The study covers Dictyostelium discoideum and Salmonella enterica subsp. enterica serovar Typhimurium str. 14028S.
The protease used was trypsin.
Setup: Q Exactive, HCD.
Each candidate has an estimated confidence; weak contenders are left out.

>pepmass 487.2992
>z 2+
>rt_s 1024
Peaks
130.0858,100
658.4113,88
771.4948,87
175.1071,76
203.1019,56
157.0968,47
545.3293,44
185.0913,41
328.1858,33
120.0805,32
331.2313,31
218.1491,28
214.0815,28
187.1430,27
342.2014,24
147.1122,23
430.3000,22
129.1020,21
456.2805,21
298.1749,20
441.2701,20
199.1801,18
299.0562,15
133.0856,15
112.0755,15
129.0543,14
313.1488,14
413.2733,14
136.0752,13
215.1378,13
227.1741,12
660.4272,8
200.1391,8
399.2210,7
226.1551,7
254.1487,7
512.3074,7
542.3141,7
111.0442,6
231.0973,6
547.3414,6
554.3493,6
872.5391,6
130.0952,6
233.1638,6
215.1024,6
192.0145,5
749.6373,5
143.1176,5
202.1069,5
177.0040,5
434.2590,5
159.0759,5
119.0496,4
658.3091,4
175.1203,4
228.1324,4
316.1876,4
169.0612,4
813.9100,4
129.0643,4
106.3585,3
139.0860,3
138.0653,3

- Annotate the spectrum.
  y1 +K = 147.1122, y2 +A = 218.1491, y3 +L = 331.2313, y4 +V = 430.3000, y5 +D = 545.3293, y6 +L = 658.4113, y7 +L = 771.4948, y8 +T = 872.5391, b2 +TT = 203.1019, b3 +L = 316.1876, y1-H2O = 129.1020, y1-NH3 = 130.0858, y2-H2O = 200.1391, y4-NH3 = 413.2733, b2-H2O = 185.0913, b3-H2O = 298.1749, a2 = 175.1071, int(TL-CO) = 187.1430, int(LL-CO) = 199.1801, int(DV) = 215.1024, int(TL) = 215.1378, int(LL) = 227.1741, int(LDV) = 328.1858, int(LLD) = 342.2014, int(DVLA) = 399.2210, int(LLDV) = 441.2701

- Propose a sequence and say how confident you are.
  TTLLDVLAK [99%]

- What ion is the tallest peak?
  m/z 130.0858 is identified as y1-NH3, representing the last residue (K), charge 1+ after loss of ammonia.